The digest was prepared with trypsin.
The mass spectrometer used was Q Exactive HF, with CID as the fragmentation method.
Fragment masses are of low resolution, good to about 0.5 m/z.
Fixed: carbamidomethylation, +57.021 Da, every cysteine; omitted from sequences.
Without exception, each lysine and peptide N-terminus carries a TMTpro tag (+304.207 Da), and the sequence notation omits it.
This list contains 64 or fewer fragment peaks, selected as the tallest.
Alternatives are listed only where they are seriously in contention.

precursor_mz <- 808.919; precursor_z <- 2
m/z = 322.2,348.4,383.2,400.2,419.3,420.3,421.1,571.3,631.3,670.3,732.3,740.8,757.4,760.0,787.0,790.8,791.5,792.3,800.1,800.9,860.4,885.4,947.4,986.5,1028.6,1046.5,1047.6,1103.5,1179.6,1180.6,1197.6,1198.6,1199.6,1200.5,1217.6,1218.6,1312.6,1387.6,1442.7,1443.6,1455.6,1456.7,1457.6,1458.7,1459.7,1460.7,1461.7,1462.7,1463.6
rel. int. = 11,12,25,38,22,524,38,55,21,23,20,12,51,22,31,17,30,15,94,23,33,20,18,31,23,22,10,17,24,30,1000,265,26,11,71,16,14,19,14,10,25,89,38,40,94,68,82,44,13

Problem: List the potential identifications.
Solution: DPNTQSVGNPQR
Assignment confidence: secure, 99%

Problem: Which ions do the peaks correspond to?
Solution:
y3-NH3 383.2
y3 400.2
b1 420.3
b1 iso1 421.1
y5 571.3
b3 631.3
y6 670.3
y7 757.4
p-H2O++ 800.1
b5 860.4
y9 986.5
b7-H2O 1028.6
b7 1046.5
b7 iso1 1047.6
b8 1103.5
y11-H2O 1179.6
y11-NH3 1180.6
y11 1197.6
y11 iso1 1198.6
b9 1217.6
b9 iso1 1218.6
b11 1442.7
b11 iso1 1443.6

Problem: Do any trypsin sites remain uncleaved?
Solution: Zero missed sites.

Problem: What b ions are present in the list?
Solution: b1, b3, b5, b7, b8, b9 and b11.

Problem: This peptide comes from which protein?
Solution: GTPase Era, mitochondrial (ERAL1, O75616), residues 285 to 296.